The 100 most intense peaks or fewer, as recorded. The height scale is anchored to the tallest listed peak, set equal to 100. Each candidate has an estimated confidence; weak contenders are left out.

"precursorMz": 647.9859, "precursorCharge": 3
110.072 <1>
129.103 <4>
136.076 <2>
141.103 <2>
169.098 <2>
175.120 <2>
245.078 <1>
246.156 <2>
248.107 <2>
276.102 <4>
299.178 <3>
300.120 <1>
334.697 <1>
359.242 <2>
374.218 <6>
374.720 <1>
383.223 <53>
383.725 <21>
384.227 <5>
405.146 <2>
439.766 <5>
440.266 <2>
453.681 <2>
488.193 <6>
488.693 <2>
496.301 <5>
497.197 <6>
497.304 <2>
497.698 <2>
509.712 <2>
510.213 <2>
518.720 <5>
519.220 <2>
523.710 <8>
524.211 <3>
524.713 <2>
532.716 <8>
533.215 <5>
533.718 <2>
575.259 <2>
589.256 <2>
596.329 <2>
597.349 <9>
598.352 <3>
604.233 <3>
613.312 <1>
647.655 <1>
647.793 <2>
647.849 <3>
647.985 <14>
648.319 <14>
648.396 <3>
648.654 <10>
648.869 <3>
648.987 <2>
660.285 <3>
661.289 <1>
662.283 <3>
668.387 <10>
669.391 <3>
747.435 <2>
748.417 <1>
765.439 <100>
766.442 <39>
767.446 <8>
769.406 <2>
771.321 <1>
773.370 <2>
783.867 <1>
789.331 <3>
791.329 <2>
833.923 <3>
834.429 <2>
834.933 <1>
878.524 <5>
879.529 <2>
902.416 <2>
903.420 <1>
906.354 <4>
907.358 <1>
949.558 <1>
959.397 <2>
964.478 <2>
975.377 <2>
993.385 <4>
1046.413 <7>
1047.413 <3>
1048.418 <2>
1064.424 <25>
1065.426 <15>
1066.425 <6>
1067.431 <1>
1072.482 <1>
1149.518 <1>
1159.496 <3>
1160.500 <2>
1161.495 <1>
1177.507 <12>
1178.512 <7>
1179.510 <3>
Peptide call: TC[Propionamide]EKEEDSALPATHLAR
Match probability: 75%
Assigned peaks: 765.439 (y7) | 383.223 (y7++) | 766.442 (y7 iso1) | 1064.424 (b9) | 383.725 (y7++ iso1) | 1065.426 (b9 iso1) | 648.319 (parent+++ iso1) | 647.985 (parent+++) | 1177.507 (b10) | 648.654 (parent+++ iso2) | 668.387 (y6) | 597.349 (y5) | 523.710 (b9-H2O++) | 767.446 (y7 iso2) | 532.716 (b9++) | 1178.512 (b10 iso1) | 1046.413 (b9-H2O) | 374.218 (y7-H2O++) | 497.197 (b8++) | 1066.425 (b9 iso2) | 488.193 (b8-H2O++) | 496.301 (y4) | 878.524 (y8) | 439.766 (y8++) | 533.215 (b9++ iso1) | 384.227 (y7++ iso2) | 906.354 (b7) | 993.385 (b8) | 276.102 (b2) | 1047.413 (b9-H2O iso1) | 524.211 (b9-H2O++ iso1) | 598.352 (y5 iso1) | 669.391 (y6 iso1) | 1159.496 (b10-H2O) | 299.178 (y5++) | 1179.510 (b10 iso2) | 833.923 (y15++) | 662.283 (b5) | 648.987 (parent+++ iso3) | 248.107 (a2) | 440.266 (y8++ iso1) | 169.098 (PA internal) | 589.256 (b10++) | 879.529 (y8 iso1) | 791.329 (b6) | 1160.500 (b10-H2O iso1) | 359.242 (y3) | 497.698 (b8++ iso1) | 747.435 (y7-H2O) | 533.718 (b9++ iso2) | 405.146 (b3) | 488.693 (b8-H2O++ iso1) | 975.377 (b8-H2O) | 834.429 (y15++ iso1) | 453.681 (b7++) | 175.120 (y1) | 1048.418 (b9-H2O iso2) | 769.406 (y14++) | 497.304 (y4 iso1) | 246.156 (y2) | 524.713 (b9-H2O++ iso2) | 141.103 (PA-CO internal) | 245.078 (ED internal) | 1149.518 (a10) | 949.558 (y9) | 748.417 (y7-NH3) | 834.933 (y15++ iso2) | 110.072 (imm H) | 374.720 (y7-H2O++ iso1) | 1067.431 (b9 iso3) | 334.697 (y6++) | 907.358 (b7 iso1) | 1161.495 (b10-H2O iso2)

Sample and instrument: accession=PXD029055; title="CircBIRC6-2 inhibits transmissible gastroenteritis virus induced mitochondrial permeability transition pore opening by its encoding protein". The biological material was derived from Sus scrofa domesticus. Conditions of this sample: strain: IPEC-J2; material: cells; genotype: overexpression of Flag-BIRC6-236aa; treatment: TGEV infection; dose: 1 MOI; time: 12 h after infection; extract: anti-Flag immunoprecipitate. For digestion, trypsin was used. Mass spectrometer Orbitrap Fusion Lumos, fragmentation HCD.